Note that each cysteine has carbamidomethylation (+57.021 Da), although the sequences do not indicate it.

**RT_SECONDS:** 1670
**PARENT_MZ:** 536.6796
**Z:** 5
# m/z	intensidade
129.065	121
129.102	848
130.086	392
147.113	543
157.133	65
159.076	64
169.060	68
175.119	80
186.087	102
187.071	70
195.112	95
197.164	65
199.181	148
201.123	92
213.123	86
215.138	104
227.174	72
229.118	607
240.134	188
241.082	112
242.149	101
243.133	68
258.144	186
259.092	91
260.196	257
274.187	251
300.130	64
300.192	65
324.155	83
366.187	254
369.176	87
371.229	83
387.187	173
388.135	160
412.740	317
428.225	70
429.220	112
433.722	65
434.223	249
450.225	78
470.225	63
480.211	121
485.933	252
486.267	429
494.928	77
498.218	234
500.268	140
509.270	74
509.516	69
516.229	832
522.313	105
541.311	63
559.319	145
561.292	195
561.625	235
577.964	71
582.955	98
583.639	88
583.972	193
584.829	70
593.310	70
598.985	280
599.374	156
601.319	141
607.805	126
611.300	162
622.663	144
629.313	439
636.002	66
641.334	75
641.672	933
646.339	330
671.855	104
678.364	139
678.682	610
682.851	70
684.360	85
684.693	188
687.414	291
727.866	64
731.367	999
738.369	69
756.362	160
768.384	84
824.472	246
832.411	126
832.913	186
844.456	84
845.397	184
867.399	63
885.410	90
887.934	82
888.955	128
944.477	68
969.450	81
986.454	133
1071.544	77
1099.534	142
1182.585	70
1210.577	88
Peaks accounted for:
y1 +K: 147.113
y2 +L: 260.196
y5 +NNA: 559.319
y6 +K: 687.414
y7 +H: 824.472
y7++: 412.740
y13++: 727.866
y15+++ +AR: 561.292
y16+++ +L: 598.985
y17+++ +A: 622.663
y18+++ +G: 641.672
y19+++ +Q: 684.360
b2 +KE: 258.144
b3 +E: 387.187
b4 +E: 516.229
b5 +L: 629.313
b12+++: 428.225
y1-H2O: 129.102
y1-NH3: 130.086
y15-NH3++: 832.913
b2-H2O: 240.134
b3-H2O: 369.176
b4-H2O: 498.218
b5-H2O: 611.300
a5: 601.319
internal-GAL: 242.149
internal-NNA: 300.130
internal-EEE: 388.135
y15+++ 13C: 561.625
y19+++ 13C: 684.693
Interpretation: KEEELQGALARGDDETLHKNNALK - 98%
Elemental formula: C112H187N35O41; Theoretical neutral mass: 2678.3624 Da; Stretches of unproven order: K1-E2, A10-R11, D13-L17, N20-A22

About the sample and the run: Species sampled: Homo sapiens. Experimental condition: clinical group: histologically normal; time: fetal; material: heart; extract: basic reversed-phase peptide fractionation; method: basic reversed-phase fractionation, LTQ Orbitrap Elite; fraction: 10. The proteins underwent trypsin digestion. For these spectra the fragmentation method was HCD.